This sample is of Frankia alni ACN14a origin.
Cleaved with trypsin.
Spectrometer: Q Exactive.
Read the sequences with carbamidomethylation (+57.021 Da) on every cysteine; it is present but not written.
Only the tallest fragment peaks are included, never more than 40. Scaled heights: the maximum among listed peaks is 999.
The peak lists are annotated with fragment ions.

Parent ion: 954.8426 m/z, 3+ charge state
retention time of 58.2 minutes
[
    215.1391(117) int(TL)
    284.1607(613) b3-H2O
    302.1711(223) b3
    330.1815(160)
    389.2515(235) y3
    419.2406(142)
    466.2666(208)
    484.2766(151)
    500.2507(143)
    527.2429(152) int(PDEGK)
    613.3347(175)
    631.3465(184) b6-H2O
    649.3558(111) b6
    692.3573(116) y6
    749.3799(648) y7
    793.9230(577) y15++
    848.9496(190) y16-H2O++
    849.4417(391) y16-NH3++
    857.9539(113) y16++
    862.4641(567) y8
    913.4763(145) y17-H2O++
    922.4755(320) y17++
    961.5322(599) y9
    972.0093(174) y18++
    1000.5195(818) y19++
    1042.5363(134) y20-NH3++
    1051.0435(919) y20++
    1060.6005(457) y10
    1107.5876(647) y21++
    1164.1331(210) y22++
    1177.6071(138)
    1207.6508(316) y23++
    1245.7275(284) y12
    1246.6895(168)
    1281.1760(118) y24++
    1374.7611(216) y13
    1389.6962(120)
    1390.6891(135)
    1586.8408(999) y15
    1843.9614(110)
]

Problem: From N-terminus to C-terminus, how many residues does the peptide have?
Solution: 27 residues long.

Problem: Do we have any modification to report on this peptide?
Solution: The answer is no.

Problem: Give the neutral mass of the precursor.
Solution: The expression (m/z − 1.00728) × 3 evaluates to 2861.506 Da.

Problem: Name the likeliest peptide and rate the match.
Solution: STLFSLLTGVEQPDEGKVVLGSTDITR
Match confidence: 99%

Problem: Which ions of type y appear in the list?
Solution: y3, y6, y7, y8, y9, y10, y12, y13, y15, y16, y17, y18, y19, y20, y21, y22, y23 and y24.

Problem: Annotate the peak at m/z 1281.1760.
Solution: The ion y24++ gives the peak at m/z 1281.1760; it corresponds to the last 24 residues (FSLLTGVEQPDEGKVVLGSTDITR), charge 2+.

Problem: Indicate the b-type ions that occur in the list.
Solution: b3 and b6.

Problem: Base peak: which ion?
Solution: The peak at m/z 1586.8408 belongs to y15, i.e. the last 15 residues (PDEGKVVLGSTDITR), charge 1+.